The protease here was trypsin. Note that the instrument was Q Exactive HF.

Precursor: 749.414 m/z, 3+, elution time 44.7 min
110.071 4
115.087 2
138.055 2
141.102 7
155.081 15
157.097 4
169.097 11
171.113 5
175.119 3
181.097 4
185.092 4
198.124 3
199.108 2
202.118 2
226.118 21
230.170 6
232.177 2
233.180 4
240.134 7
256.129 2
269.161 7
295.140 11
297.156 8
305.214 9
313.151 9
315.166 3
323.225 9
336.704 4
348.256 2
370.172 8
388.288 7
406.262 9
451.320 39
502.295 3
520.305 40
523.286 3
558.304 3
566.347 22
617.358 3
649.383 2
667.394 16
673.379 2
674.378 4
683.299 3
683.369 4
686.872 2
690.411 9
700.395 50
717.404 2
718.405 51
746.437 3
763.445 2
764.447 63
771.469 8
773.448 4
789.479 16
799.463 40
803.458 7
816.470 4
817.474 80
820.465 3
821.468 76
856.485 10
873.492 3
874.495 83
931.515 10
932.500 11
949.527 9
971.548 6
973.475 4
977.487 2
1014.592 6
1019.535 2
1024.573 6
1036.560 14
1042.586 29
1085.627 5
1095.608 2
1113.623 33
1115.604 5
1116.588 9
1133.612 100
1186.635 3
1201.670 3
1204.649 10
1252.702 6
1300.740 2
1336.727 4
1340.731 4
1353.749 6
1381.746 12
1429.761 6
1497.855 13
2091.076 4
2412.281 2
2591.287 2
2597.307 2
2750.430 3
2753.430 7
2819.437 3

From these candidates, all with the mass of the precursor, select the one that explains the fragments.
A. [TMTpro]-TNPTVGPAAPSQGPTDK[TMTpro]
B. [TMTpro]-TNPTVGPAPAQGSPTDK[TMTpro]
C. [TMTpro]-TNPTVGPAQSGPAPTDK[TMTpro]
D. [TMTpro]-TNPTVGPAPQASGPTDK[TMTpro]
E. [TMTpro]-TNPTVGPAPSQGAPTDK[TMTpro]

Pick A, [TMTpro]-TNPTVGPAAPSQGPTDK[TMTpro]. Matched ions (b and y): 20 for A, 16 for B, 15 for C, 16 for D and 15 for E.

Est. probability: 0.99
Ion assignments:
- 141.102: PA-28 internal
- 155.081: GP internal
- 157.097: VG internal
- 169.097: PA internal
- 171.113: PT-28 internal
- 181.097: PT-18 internal
- 185.092: PS internal
- 199.108: PT internal
- 226.118: GPA internal
- 240.134: PAA internal
- 256.129: APS internal
- 295.140: NPT-18 internal
- 297.156: GPAA internal
- 305.214: cleaved tag
- 313.151: NPT internal
- 370.172: PSQG internal
- 406.262: b1
- 451.320: y1
- 502.295: b2-18
- 520.305: b2
- 523.286: PTVGPA internal
- 558.304: y8-18^2
- 566.347: y2
- 617.358: b3
- 649.383: y3-18
- 667.394: y3
- 686.872: y11^2
- 690.411: a4
- 700.395: b4-18
- 718.405: b4
- 746.437: y4-18
- 764.447: y4
- 789.479: a5
- 799.463: b5-18
- 803.458: y5-18
- 817.474: b5
- 821.468: y5
- 856.485: b6-18
- 874.495: b6
- 931.515: y6-18
- 932.500: y6-17
- 949.527: y6
- 971.548: b7
- 1014.592: a8
- 1019.535: y7-17
- 1024.573: b8-18
- 1036.560: y7
- 1042.586: b8
- 1085.627: a9
- 1095.608: b9-18
- 1113.623: b9
- 1115.604: y8-18
- 1116.588: y8-17
- 1133.612: y8
- 1186.635: y9-18
- 1204.649: y9
- 1429.761: y12